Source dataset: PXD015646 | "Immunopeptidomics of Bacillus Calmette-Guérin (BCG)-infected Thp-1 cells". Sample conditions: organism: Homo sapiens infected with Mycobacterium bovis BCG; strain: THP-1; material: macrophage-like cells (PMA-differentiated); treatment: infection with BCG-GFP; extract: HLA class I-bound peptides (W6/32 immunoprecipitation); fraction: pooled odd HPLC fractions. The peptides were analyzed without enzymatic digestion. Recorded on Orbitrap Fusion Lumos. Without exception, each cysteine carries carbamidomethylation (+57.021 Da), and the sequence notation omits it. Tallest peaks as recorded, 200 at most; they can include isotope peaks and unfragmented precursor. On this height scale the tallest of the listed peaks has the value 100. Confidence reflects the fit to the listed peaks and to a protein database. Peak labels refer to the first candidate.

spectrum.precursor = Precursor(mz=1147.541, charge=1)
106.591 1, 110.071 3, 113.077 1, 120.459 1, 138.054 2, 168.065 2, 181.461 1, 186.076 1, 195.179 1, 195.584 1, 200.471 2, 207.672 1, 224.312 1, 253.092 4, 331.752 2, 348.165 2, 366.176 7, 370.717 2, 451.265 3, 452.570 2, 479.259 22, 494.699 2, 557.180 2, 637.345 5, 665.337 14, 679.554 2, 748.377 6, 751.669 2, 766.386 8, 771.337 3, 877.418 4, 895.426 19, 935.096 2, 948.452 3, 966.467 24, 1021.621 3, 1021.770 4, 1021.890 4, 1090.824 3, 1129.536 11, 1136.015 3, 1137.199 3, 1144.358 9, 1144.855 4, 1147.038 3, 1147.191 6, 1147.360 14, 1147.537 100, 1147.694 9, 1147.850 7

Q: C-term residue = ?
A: Tyrosine, i.e. Y.

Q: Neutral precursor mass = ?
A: 1146.534 Da = 1 × (m/z − 1.00728).

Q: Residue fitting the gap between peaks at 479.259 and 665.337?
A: That is a gap of 186.078, so it matches tryptophan (W) (residue mass 186.079).

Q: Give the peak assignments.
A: 253.092 is b2 | 366.176 is b3 | 479.259 is b4 | 665.337 is b5 | 766.386 is b6 | 895.426 is b7 | 966.467 is b8 | 748.377 is b6-H2O | 877.418 is b7-H2O | 948.452 is b8-H2O | 451.265 is a4 | 637.345 is a5 | 1129.536 is precursor-H2O | 1147.537 is precursor | 110.071 is Imm-H

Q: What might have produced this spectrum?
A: HDIIWTEAY
Posterior probability: 99%
Runners-up: none in contention

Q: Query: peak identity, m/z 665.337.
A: m/z 665.337, ion b5, the first 5 residues (HDIIW), charge 1+.